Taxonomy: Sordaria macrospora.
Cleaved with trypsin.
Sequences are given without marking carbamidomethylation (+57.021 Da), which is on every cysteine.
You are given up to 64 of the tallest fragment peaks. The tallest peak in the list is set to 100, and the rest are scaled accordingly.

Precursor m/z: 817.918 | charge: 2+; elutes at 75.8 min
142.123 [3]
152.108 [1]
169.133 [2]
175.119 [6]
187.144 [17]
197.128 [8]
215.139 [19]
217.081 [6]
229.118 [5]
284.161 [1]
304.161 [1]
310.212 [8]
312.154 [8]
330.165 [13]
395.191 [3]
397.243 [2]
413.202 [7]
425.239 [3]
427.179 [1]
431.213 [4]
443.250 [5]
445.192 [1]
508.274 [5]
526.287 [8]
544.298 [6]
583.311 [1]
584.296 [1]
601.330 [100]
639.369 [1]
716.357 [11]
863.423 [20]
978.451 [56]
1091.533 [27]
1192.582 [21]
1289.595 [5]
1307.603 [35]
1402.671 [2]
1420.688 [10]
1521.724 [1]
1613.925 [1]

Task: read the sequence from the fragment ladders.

Precursor neutral mass is 1633.821 Da (m/z 817.918, charge state 2+).

y series read C-terminus first; origin at water plus a proton (19.018):
y1 175.119: +156.101 = R
y2 304.161: +129.042 = E
y(n) 601.330: +297.169 = a stretch of undetermined residues
y(n) 716.357: +115.027 = D
y(n) 863.423: +147.066 = F
y(n) 978.451: +115.028 = D
y(n) 1091.533: +113.082 = L/I
y(n) 1192.582: +101.049 = T
y(n) 1307.603: +115.021 = D
y(n) 1420.688: +113.085 = L/I
End of the y ladder to MH+: 214.14 = a gap that may be L/I + T (this step gives no order)

For the b series, read from the N-terminus and start from a proton (1.007):
b2 215.139: +214.132 = a gap that may be L/I + T (this step gives no order)
b4 443.250: +228.111 = a gap that may be D + L/I, or E + V, or M + P (this step gives no order)
b5 544.298: +101.048 = T

Result: <214.132>LDTLDFD<297.169>ER, incomplete where a mass is shown. Read L as L or I.

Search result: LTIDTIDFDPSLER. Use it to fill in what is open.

214.132 Da is LT, whose residues add up to 214.132.
297.169 Da is PSL, whose residues add up to 297.169.
Peptide mass: 1633.820 Da (calculated).

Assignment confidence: 0.99
Peaks accounted for: y5 601.330; y8 978.451; y11 1307.603; y9 1091.533; y10 1192.582; y7 863.423; b2 215.139; a2 187.144; internal-TID 330.165; y6 716.357; y12 1420.688; b3-H2O 310.212; internal-TID-H2O 312.154; b2-H2O 197.128; b5-H2O 526.287; internal-DPSL 413.202; internal-DT 217.081; b5 544.298; y1 175.119; y11-H2O 1289.595; b4 443.250; internal-ID 229.118; internal-TIDT 431.213; b4-H2O 425.239; y12-H2O 1402.671; y2 304.161; b6-H2O 639.369; internal-DTID 445.192